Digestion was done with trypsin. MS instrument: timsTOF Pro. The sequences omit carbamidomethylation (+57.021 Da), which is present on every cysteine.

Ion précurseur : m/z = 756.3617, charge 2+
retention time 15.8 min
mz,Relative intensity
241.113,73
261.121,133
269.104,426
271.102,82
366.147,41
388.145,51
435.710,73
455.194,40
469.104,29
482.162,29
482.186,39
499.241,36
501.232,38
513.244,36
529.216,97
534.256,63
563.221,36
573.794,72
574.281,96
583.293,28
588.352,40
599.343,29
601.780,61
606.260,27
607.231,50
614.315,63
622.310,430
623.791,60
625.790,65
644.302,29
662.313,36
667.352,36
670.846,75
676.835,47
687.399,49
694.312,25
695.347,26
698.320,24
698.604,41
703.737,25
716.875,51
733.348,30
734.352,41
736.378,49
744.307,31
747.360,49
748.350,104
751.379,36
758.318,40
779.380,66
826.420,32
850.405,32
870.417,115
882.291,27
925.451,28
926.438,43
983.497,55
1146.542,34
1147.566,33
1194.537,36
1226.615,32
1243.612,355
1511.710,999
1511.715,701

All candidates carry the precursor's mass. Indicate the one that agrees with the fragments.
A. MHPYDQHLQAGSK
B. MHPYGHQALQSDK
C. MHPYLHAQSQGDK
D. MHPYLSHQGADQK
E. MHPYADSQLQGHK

Answer: C

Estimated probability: 99%
Annotated peaks: 241.113: a2+ | 269.104: b2+ | 388.145: int(SQGD) | 435.710: y8++ | 501.232: a4+ | 529.216: b4+ | 534.256: y5+ | 622.310: y11++ | 625.790: b11++ | 644.302: y6-H2O+ | 662.313: y6+ | 733.348: y7+ | 747.360: precursor-H2O++ | 751.379: a6+ | 779.380: b6+ | 850.405: b7+ | 870.417: y8+ | 983.497: y9+ | 1146.542: y10+ | 1243.612: y11+ | 1511.715: precursor+